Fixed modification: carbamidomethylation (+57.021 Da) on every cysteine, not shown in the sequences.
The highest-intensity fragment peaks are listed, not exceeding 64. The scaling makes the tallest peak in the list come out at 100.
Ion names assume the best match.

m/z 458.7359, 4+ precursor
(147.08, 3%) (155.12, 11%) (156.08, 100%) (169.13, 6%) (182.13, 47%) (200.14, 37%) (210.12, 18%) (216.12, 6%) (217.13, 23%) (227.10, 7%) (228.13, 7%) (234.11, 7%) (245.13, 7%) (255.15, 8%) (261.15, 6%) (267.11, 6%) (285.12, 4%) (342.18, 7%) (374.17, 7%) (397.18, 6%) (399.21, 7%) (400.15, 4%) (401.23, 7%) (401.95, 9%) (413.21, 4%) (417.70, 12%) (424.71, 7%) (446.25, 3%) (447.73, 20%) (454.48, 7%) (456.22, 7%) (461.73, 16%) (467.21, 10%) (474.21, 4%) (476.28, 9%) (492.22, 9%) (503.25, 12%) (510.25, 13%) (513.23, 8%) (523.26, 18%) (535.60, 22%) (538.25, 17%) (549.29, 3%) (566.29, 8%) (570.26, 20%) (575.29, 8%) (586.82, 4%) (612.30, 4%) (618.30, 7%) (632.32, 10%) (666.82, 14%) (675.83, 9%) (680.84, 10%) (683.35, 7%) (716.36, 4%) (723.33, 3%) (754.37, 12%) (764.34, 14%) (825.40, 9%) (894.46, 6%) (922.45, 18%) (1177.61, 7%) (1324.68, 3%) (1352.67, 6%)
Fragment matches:
156.08  y1 +H
255.15  y2 +V
342.18  y3 +S
456.22  y4 +N
570.26  y5 +N
683.35  y6 +I
680.84  y12^2+
754.37  y13^2+ +F
503.25  y13^3+
535.60  y14^3+ +P
401.95  y14^4+
228.13  b2 +QV
575.29  b10^2+
210.12  b2-18
566.29  b10-18^2+
200.14  a2
454.48  precursor-17^4+
374.17  internal PFE
Putative peptide: QVPFETRGPHINNSVH - secure, 99%
Modified residues: none; Elemental formula: C80H122N26O24; Theoretical neutral mass: 1830.9125 Da; Bonds covered: 9 of 15; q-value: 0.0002; Organism: Mus musculus

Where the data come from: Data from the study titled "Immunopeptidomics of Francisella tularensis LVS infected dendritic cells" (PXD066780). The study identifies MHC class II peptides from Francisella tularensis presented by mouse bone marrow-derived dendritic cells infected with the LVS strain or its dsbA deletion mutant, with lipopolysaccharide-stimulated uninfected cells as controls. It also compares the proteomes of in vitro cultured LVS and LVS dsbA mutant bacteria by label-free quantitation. These are peptides measured without any protease digest. The measurements were made on Q Exactive.